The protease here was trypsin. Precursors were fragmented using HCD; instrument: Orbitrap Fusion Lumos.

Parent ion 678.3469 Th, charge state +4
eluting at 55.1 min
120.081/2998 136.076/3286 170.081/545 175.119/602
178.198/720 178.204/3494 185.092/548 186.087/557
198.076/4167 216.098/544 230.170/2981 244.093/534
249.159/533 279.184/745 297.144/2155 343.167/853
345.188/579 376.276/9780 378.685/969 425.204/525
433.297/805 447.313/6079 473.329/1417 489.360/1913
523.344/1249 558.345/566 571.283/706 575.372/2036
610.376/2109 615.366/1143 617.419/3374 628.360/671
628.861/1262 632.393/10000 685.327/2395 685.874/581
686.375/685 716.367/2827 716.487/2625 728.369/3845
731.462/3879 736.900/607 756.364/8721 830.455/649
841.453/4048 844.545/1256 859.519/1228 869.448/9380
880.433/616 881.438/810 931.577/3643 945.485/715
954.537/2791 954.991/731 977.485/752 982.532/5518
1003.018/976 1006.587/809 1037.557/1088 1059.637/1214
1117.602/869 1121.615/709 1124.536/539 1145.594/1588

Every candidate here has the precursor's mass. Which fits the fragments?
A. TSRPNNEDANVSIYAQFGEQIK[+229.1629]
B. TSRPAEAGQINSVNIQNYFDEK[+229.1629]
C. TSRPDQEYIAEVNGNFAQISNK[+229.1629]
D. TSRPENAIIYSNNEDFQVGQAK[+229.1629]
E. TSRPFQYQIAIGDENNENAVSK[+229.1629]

TSRPENAIIYSNNEDFQVGQAK[+229.1629], listed as D.

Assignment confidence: secure, 99%
Marked peaks: 632.393 y4, 376.276 y1, 869.448 b8, 756.364 b7, 447.313 y2, 982.532 b9, 841.453 a8, 731.462 y5, 728.369 a7, 136.076 imm. Y, 120.081 imm. F, 230.170 whole tag, 954.537 a9, 685.327 b6, 575.372 y3, 1145.594 b10, 859.519 y6, 615.366 y4-NH3, 378.685 b7²⁺, 1117.602 a10, 343.167 b6²⁺, 1006.587 y7, 1121.615 y8, 571.283 b5, 345.188 b3, 558.345 y3-NH3, 186.087 internal-NA, 216.098 internal-EN-CO, 244.093 internal-EN